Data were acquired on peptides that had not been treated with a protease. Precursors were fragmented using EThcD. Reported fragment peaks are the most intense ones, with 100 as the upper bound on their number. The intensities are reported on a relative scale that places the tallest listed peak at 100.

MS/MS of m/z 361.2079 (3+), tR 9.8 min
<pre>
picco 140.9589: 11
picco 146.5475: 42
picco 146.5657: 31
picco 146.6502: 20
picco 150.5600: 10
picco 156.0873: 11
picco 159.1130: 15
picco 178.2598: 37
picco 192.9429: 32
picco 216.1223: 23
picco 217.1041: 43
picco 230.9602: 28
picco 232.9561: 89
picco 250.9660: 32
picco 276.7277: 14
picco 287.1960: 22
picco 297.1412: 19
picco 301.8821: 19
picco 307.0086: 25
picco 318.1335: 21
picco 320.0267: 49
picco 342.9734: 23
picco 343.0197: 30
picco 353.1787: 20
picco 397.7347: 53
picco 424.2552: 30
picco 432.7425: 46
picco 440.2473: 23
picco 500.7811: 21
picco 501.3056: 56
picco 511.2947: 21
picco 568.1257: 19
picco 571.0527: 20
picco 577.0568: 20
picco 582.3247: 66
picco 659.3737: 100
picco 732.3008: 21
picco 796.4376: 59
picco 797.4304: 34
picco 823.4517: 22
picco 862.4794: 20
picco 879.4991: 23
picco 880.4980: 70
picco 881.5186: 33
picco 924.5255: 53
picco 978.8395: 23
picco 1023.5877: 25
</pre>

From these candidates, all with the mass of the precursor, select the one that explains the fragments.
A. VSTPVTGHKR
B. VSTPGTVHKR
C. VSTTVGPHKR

Answer: A

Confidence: very high
Matched peaks:
397.7347: y7++
287.1960: z2
424.2552: z3
582.3247: z5
879.4991: z8
440.2473: z8++
501.3056: c5
659.3737: c7
796.4376: c8
924.5255: c9
880.4980: z8+H
159.1130: a2